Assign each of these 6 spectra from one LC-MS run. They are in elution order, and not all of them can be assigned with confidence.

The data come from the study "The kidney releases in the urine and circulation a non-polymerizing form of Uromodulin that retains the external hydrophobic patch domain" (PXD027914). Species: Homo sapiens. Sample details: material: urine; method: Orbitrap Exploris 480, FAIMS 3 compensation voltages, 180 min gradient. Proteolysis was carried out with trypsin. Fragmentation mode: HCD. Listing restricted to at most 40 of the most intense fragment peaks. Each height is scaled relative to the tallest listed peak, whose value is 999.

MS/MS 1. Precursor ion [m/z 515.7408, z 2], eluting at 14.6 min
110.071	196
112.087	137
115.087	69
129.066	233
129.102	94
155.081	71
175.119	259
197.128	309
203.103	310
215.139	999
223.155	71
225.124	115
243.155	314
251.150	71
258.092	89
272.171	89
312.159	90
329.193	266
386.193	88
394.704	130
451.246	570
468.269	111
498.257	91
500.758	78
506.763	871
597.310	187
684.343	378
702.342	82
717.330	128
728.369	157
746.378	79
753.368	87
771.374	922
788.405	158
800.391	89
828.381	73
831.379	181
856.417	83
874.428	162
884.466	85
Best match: AGANTRPC[+57.0215]PS, medium
Peak annotations: {"y2": 203.103, "y6": 717.330, "y7": 831.379, "b2": 129.066, "b8": 828.381, "imm R-NH3": 112.087}

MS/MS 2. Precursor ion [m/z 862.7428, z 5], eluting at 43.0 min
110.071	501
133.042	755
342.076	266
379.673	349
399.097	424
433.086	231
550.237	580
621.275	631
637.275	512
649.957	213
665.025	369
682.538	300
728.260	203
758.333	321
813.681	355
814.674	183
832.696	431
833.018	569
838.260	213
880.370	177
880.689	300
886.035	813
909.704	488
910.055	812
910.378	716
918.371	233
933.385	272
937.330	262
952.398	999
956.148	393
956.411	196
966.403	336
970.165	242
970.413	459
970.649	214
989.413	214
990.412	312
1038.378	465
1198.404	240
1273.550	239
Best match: C[+39.9949]EC[+57.0215]GPGGHVTC[+57.0215]QEGAAC[+57.0215]GPHEEC[+57.0215]RLEDGVQAC[+57.0215]HATGC[+57.0215]GR, low
Peak annotations: {"y5": 550.237, "y6": 621.275, "y7": 758.333, "y7^2+": 379.673, "y8": 918.371, "y9": 989.413, "y12": 1273.550, "y12^2+": 637.275, "y21^3+": 813.681, "y22^3+": 832.696, "y23^3+": 886.035, "y24^3+": 909.704, "y25^3+": 933.385, "y26^3+": 952.398, "b3": 433.086, "b8": 838.260, "b9": 937.330, "b10": 1038.378, "b11": 1198.404, "b13^2+": 728.260, "imm H": 110.071, "imm C(cam)": 133.042}

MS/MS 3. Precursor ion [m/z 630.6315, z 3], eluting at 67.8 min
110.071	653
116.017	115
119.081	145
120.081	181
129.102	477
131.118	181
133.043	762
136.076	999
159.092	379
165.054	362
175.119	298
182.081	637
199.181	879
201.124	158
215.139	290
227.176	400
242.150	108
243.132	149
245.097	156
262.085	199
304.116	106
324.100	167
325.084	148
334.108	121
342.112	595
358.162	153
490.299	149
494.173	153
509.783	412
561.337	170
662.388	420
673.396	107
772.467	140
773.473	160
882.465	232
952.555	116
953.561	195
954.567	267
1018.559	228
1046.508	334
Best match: LEN[+0.9840]LSSSEM[+15.9949]GYTATLTR, medium
Peak annotations: {"y1": 175.119, "y4": 490.299, "y5": 561.337, "y6": 662.388, "y8": 882.465, "b2": 243.132, "b3": 358.162, "a2": 215.139, "SSE internal": 304.116, "EM[+15.9949]G internal": 334.108, "imm Y": 136.076}

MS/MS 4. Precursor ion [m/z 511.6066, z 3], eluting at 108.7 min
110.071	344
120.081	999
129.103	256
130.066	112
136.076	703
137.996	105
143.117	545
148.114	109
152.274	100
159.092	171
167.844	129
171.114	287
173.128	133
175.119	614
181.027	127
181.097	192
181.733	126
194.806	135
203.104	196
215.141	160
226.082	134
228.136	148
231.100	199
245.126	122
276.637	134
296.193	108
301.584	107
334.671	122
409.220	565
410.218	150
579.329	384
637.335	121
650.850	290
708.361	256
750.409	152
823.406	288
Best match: GLGLQQLDEGLFSR, high
Intensity explained: 48%
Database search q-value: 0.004
Peak annotations: {"y1": 175.119, "y3": 409.220, "y5": 579.329, "y6": 708.361, "y7": 823.406, "b2": 171.114, "b3": 228.136, "y2-NH3": 245.126, "a2": 143.117, "imm F": 120.081}

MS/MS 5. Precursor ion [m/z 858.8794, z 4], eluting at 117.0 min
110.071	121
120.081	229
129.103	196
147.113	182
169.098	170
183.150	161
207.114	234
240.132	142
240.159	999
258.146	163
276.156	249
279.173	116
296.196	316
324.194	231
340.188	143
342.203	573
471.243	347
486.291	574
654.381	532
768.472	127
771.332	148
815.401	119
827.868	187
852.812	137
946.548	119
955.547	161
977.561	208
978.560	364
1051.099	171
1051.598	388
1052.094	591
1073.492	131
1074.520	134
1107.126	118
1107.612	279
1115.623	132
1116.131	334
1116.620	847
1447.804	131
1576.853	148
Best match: SFTDLLLDDGQDN[+0.9840]NTQIEEDTDHNYYISR, very low; or SFTDLLLDDGQDNN[+0.9840]TQIEEDTDHNYYISR, very low; or SFTDLLLDDGQDNNTQ[+0.9840]IEEDTDHNYYISR, very low; or SFTDLLLDDGQ[+0.9840]DNNTQIEEDTDHNYYISR, very low
Peak annotations under the best match: {"y6": 815.401, "y12^2+": 771.332, "y13^2+": 827.868, "a2": 207.114, "imm H": 110.071, "imm F": 120.081}

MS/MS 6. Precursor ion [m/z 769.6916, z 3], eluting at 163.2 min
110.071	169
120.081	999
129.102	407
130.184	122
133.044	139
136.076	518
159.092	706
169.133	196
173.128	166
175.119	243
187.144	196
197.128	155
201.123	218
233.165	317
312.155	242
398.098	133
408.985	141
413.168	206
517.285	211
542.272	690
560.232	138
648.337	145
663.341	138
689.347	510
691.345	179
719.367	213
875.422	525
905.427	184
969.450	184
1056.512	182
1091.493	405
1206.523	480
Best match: FLN[+0.9840]DSIVDPVDSEWFGFYR, fairly high
Intensity explained: 71%
Peak annotations: {"y1": 175.119, "y4": 542.272, "y5": 689.347, "y6": 875.422, "y8": 1091.493, "y9": 1206.523, "b8": 905.427, "b5-H2O": 560.232, "a2": 233.165, "PV-CO internal": 169.133, "SI-CO internal": 173.128, "PV internal": 197.128, "SI internal": 201.123, "VDP internal": 312.155, "imm F": 120.081, "imm Y": 136.076, "imm W": 159.092}